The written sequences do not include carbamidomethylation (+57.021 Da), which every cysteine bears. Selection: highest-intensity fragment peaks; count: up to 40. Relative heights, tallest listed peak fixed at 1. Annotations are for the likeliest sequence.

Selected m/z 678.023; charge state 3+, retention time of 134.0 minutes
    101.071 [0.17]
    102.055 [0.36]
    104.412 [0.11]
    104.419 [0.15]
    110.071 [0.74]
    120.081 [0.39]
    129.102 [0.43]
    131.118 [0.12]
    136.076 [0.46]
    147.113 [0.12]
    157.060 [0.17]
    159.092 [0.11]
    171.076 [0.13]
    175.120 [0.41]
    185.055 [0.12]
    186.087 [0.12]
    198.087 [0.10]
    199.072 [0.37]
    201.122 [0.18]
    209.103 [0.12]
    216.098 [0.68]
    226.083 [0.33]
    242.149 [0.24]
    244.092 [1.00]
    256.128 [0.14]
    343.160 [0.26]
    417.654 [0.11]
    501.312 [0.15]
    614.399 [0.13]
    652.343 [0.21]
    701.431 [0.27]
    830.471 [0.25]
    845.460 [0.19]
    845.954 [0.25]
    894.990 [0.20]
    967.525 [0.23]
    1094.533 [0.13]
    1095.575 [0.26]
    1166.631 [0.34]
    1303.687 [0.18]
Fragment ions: 175.12 is y1, 501.31 is y5, 614.40 is y6, 701.43 is y7, 830.47 is y8, 967.53 is y9, 1095.58 is y10, 1166.63 is y11, 1303.69 is y12, 652.34 is y12^2, 845.46 is y16^2, 894.99 is y17^2, 244.09 is b2, 343.16 is b3, 226.08 is b2-H2O, 216.10 is a2, 201.12 is int SL, 209.10 is int HA, 101.07 is imm. Q, 102.06 is imm. E, 110.07 is imm. H
Ranked matches: {"NEVSSVLHAQHESLAAALR": 0.99}
Modifications: none
Calculated monoisotopic mass: 2031.0498 Da
Intensity explained: 64%
Cleavages seen: 11 of 18
Species: Bordetella bronchiseptica
Order not shown by the fragments: N1-E2, S4-L7, A15-L18

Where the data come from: The material is from Bordetella bronchiseptica. The study examines how Bordetella species cope with copper excess. Bacteria grown in Stainer-Scholte medium with or without 2 mM CuSO4 were analysed by shotgun proteomics of soluble and insoluble fractions to find copper-induced proteins. Recorded for this sample: material: cells; medium: Stainer-Scholte medium. Peptides were produced with trypsin as the protease. Recorded on Q Exactive.